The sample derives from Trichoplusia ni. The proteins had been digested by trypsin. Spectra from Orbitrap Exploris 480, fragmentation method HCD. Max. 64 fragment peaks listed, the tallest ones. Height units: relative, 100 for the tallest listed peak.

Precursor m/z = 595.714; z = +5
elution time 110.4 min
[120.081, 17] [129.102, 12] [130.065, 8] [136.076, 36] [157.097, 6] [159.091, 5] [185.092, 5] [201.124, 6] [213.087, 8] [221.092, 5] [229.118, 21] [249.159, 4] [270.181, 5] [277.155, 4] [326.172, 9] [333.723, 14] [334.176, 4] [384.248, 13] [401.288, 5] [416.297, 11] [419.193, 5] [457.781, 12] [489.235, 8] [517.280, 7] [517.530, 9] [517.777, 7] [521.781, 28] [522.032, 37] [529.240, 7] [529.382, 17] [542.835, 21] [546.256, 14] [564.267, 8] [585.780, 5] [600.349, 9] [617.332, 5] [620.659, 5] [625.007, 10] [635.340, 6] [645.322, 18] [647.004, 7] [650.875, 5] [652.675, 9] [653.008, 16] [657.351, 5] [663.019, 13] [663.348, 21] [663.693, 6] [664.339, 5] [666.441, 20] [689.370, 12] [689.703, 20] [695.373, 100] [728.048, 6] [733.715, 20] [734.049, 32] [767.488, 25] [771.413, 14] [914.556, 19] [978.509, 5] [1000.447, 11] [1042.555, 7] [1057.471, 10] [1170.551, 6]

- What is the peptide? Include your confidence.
  ETLYGVLDPNTREWTDGLFTHILRK (very high, 99%)

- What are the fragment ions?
  120.081 imm(F) | 129.102 y1-H2O | 136.076 imm(Y) | 157.097 internal-GV | 159.091 imm(W) | 201.124 internal-LD-CO | 213.087 b2-H2O | 221.092 internal-YG | 229.118 internal-LD | 249.159 internal-LY-CO | 270.181 internal-GVL | 277.155 internal-LY | 326.172 b3-H2O | 333.723 y5++ | 334.176 internal-LYG | 384.248 y6++ | 416.297 y3 | 457.781 y7++ | 489.235 b4-H2O | 529.382 y4 | 542.835 y9++ | 546.256 b5-H2O | 564.267 b5 | 600.349 y10++ | 625.007 y15+++ | 645.322 b6-H2O | 650.875 y11++ | 663.019 y16+++ | 663.348 y16+++ 13C | 666.441 y5 | 695.373 y17+++ | 733.715 y18+++ | 734.049 y18+++ 13C | 767.488 y6 | 771.413 y19+++ | 914.556 y7 | 1042.555 y17++

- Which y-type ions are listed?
  y3, y4, y5, y6, y7, y9, y10, y11, y15, y16, y17, y18 and y19.

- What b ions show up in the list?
  b5.

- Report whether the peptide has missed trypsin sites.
  After R12 and R24; 2 in total.

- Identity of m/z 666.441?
  m/z 666.441 is identified as y5, representing the last 5 residues (HILRK), charge 1+.